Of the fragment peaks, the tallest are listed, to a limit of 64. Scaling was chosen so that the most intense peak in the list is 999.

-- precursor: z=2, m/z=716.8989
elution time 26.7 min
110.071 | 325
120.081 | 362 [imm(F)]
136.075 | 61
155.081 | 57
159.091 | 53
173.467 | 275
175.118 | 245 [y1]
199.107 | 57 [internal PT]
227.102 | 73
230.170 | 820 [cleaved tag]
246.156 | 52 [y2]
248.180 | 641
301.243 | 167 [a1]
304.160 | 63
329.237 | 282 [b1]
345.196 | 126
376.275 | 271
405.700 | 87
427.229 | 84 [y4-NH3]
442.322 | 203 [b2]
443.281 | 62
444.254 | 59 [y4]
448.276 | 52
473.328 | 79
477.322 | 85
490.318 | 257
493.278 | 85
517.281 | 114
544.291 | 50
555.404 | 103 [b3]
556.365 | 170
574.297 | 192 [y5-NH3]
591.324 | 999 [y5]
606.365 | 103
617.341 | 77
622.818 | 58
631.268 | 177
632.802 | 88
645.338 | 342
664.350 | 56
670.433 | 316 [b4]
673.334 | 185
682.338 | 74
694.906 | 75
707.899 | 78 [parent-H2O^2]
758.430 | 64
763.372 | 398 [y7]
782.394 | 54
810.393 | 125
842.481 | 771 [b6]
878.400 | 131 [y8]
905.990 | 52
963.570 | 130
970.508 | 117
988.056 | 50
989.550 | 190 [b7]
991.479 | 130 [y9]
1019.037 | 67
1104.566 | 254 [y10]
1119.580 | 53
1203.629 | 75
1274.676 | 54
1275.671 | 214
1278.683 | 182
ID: [+229.1629]-VLLDGDFPTAR [very high]
PTMs: a TMT 6/10/11-plex tag on the N-terminus | Chemical formula: C62[13C]4H106N15[15N]O19 | Precursor mass error: -6.4 ppm | Neutral mass: 1431.783 Da

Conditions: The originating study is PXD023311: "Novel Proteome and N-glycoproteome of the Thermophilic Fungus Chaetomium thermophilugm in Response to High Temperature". Species: Thermochaetoides thermophila. Recorded for this sample: strain: CGMCC 3.17990; material: mycelium; medium: CCM medium; time: 3 days growth; temperature: 30, 50 and 55 °C mixed in one TMT set; fraction: 3. Proteolytic enzyme: trypsin. Note that the data were acquired on Q Exactive Plus with HCD fragmentation.